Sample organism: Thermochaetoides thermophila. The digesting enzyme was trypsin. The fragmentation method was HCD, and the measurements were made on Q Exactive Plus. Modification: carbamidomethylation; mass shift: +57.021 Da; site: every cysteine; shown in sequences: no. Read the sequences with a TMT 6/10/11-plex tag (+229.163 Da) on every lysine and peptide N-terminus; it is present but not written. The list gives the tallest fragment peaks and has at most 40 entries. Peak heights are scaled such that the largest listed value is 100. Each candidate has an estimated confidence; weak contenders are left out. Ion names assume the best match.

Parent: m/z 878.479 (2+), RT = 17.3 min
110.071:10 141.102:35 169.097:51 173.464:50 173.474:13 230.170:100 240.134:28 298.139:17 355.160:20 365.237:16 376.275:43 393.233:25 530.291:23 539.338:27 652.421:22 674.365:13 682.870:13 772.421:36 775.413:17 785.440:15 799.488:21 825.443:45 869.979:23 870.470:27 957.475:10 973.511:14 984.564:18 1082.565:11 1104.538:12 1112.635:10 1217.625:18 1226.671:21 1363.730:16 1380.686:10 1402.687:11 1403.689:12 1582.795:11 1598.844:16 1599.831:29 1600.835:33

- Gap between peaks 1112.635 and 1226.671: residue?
  With a residue mass of 114.043, asparagine (N) matches the gap of 114.036.

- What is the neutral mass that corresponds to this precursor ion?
  1754.943 Da, calculated as (m/z − 1.00728) × 2.

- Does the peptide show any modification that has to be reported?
  Nope.

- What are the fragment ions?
  H immonium 110.071, intact tag 230.170, a(1)+ 365.237, y(1)+ 376.275, b(1)+ 393.233, b(2)+ 530.291, y(2)+ 539.338, y(3)+ 652.421, y(4)+ 799.488, b(6)+ 957.475, y(6)+ 984.564, b(7)+ 1104.538, y(7)+ 1112.635, b(8)+ 1217.625, y(8)+ 1226.671, y(9)+ 1363.730, b(9)+ 1380.686

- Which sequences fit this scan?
  YHNQGQFLYK (very strong, 99%)

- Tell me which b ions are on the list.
  b1, b2, b6, b7, b8 and b9.

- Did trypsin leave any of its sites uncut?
  The peptide contains none.

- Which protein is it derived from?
  Probable dipeptidyl-aminopeptidase B (CTHT_0021920, G0S3Y9, Chaetomium thermophilum), residues 753 to 762.

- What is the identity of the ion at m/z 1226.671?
  Ion: y(8)+. m/z: 1226.671. Corresponds to the last 8 residues (NQGQFLYK), charge 1+.